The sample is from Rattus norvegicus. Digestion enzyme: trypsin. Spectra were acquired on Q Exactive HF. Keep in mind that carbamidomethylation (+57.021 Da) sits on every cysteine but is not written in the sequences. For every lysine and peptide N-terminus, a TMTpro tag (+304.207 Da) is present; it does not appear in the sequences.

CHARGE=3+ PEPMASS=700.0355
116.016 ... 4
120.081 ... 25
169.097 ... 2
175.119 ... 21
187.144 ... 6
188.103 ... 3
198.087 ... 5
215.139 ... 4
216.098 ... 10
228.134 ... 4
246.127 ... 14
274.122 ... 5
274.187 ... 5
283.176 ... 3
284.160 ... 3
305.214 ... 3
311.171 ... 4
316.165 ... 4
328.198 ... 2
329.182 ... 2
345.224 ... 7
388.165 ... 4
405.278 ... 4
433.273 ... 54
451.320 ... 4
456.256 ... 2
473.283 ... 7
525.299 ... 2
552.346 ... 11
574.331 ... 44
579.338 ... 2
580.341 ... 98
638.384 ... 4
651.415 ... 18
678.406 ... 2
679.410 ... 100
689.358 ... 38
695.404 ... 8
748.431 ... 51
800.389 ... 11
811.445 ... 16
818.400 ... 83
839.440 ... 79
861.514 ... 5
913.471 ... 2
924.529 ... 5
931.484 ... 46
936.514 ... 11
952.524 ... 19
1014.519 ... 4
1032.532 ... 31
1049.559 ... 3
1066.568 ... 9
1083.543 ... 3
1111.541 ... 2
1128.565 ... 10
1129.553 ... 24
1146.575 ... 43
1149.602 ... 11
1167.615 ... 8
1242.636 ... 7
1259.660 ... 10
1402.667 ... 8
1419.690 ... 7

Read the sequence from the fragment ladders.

Precursor m/z = 700.0355, charge = 3+, neutral mass = 2097.085 Da.

y ladder, starting at 19.018 for water plus a proton, read from the C-terminus:
y1 175.119: +156.101 = R
y2 274.187: +99.068 = V
y3 345.224: +71.037 = A
y4 473.283: +128.059 = Q
y5 574.331: +101.048 = T
y6 689.358: +115.027 = D
y7 818.400: +129.042 = E
y8 931.484: +113.084 = L/I
y9 1032.532: +101.048 = T
y10 1146.575: +114.043 = N
y11 1259.660: +113.085 = L/I
y12 1419.690: +160.030 = C(+57.02)
What is left from the last y ion to MH+: 678.40 = an unassigned stretch

b ladder, starting at 1.007 for a proton, read from the N-terminus:
b1 433.273: +432.266 = Q with the terminal +304.21
b2 580.341: +147.068 = F
b3 679.410: +99.069 = V
b4 839.440: +160.030 = C(+57.02)
b5 952.524: +113.084 = L/I
b6 1066.568: +114.044 = N
b7 1167.615: +101.047 = T

The assignment is QFVCINTLEDTQAVR, and calculation gives its mass as 2097.085 Da. The ladders do not distinguish L from I.

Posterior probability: 0.99
Peaks accounted for: b3 = 679.41 | b2 = 580.34 | y7 = 818.40 | b4 = 839.44 | b1 = 433.27 | y8 = 931.48 | y5 = 574.33 | y10 = 1146.58 | y6 = 689.36 | y9 = 1032.53 | imm. F = 120.08 | y10-NH3 = 1129.55 | y1 = 175.12 | b5 = 952.52 | a3 = 651.42 | a4 = 811.45 | internal CI-CO = 246.13 | a2 = 552.35 | b7-H2O = 1149.60 | y7-H2O = 800.39 | y11 = 1259.66 | y10-H2O = 1128.57 | internal NT = 216.10 | b6 = 1066.57 | b7 = 1167.62 | y12-NH3 = 1402.67 | y11-NH3 = 1242.64 | y12 = 1419.69 | y4 = 473.28 | y3 = 345.22 | internal TL-CO = 187.14 | y2 = 274.19 | internal NT-H2O = 198.09 | internal CI = 274.12 | a5 = 924.53 | internal CIN = 388.17 | y9-H2O = 1014.52 | internal INT-H2O = 311.17 | a1 = 405.28 | internal TL = 215.14 | internal IN = 228.13 | cleaved tag = 305.21 | internal NT-CO = 188.10 | internal INT = 329.18 | y8-H2O = 913.47 | y4-NH3 = 456.26 | y3-NH3 = 328.20